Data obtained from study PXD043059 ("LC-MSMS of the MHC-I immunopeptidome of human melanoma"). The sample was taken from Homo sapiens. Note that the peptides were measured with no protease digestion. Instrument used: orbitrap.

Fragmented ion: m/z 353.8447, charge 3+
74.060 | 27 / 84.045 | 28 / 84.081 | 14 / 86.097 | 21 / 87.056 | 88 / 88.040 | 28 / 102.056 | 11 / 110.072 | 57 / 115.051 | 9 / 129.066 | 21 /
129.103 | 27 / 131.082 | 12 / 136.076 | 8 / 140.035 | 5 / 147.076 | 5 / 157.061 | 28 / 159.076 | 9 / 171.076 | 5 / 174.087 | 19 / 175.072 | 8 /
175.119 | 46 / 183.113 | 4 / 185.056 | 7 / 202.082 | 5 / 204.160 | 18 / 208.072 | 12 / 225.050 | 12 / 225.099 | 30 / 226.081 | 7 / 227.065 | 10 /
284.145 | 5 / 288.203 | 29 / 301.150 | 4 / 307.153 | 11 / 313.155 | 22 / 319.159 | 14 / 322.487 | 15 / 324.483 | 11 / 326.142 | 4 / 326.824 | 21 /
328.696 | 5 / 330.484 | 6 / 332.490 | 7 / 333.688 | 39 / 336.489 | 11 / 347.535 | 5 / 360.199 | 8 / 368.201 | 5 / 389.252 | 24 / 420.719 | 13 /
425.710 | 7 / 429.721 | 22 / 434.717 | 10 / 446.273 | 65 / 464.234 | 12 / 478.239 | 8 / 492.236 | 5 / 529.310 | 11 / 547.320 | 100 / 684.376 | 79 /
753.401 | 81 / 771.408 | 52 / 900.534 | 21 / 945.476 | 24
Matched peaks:
  175.12 y(1) +R
  288.20 y(2) +L
  389.25 y(3) +T
  446.27 y(4) +G
  547.32 y(5) +T
  684.38 y(6) +H
  771.41 y(7) +S
  429.72 y(8)++ +S
  945.48 y(9) +S
  202.08 b(2) +NS
  529.31 y(5)-H2O
  333.69 y(6)-H2O++
  753.40 y(7)-H2O
  420.72 y(8)-H2O++
  464.23 y(9)-H2O++
  185.06 b(2)-NH3
  87.06 a(1)
  174.09 a(2)
  131.08 internal TG-CO
  147.08 internal SS-CO
  157.06 internal SS-H2O
  159.08 internal TG
  175.07 internal SS
  225.10 internal SH
  74.06 immonium T
  86.10 immonium L/I
  110.07 immonium H
Suggested sequence: NSSSHTGTLR, 0.99
Modified residues: none
Chemical formula: C41H70N16O17
Calculated monoisotopic mass: 1058.5105 Da
Share of listed intensity explained: 68%
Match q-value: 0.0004
From protein: Tyrosine-protein kinase Fyn (FYN, P06241)
Position in protein: 68-77